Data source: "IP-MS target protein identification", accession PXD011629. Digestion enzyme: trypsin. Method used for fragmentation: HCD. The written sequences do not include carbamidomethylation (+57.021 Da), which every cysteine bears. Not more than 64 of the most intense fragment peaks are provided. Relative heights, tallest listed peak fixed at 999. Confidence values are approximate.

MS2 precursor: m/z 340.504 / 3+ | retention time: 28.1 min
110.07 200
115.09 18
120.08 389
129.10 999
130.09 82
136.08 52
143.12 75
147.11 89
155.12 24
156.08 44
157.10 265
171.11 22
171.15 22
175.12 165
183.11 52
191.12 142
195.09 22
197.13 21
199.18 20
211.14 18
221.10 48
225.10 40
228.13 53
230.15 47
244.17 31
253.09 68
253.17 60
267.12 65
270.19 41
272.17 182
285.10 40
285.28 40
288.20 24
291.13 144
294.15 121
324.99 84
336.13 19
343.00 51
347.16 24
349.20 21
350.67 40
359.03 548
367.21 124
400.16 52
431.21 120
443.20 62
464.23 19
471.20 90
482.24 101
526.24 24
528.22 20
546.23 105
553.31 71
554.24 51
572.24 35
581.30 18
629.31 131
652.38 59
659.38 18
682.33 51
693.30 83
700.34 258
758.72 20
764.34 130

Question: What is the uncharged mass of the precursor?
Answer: M = (m/z − 1.00728) × 3 = 1018.490 Da.

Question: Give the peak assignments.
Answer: 129.10 = a(2), 120.08 = imm. F, 157.10 = b(2), 700.34 = y(6)-CH4SO, 110.07 = imm. H, 629.31 = y(5)-CH4SO, 764.34 = y(6), 367.21 = y(3)-CH4SO, 294.15 = y(2), 431.21 = y(3), 546.23 = y(4), 482.24 = y(4)-CH4SO, 471.20 = internal-AFDH, 147.11 = y(1), 693.30 = y(5), 130.09 = y(1)-NH3, 143.12 = internal-VA-CO, 253.09 = internal-DH, 228.13 = internal-GVA, 400.16 = internal-FDH, 230.15 = y(2)-CH4SO, 225.10 = internal-DH-CO, 285.10 = internal-HM(ox), 347.16 = y(5)^2, 171.11 = internal-VA, 528.22 = y(4)-H2O

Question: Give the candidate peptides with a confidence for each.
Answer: VGVAFDHM(ox)K
Conf.: 0.99

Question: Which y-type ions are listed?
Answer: y1, y2, y3, y4, y5 and y6.

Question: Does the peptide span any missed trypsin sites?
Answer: The peptide contains none.